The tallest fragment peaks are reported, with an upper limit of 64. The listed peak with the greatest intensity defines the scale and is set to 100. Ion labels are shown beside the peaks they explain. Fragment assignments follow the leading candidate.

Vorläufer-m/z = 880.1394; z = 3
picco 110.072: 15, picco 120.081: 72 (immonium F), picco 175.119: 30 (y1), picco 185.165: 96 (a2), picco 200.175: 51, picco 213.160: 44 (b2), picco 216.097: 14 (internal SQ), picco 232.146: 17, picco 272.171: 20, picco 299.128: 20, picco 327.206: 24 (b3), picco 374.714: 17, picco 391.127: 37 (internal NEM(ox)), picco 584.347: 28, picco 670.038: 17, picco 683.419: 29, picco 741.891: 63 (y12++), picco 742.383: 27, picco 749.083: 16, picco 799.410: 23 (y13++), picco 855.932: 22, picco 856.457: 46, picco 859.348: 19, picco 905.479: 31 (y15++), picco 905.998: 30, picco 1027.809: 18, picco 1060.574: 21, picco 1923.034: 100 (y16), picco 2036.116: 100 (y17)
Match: LVNEM(ox)ILVLDFGSQYNQLITRR, fairly confident
Mods: oxidation on M5 | Calculated monoisotopic mass: 2637.3949 Da | Precursor mass error: +0.6 ppm | Explained intensity: 60% | Bond coverage: 8 of 21 | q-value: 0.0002 | Protein match: GMP synthase [glutamine-hydrolyzing] (guaA, P29727) | Position in protein: 4-25 | Order not fixed by the main ion series: L1-V2, E4-M5, V8-L9, F11-R21

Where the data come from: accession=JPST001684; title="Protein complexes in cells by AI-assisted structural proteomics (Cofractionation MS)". Material from Bacillus subtilis subsp. subtilis str. 168 was analysed. The enzyme used for digestion was trypsin. Measured on Q Exactive.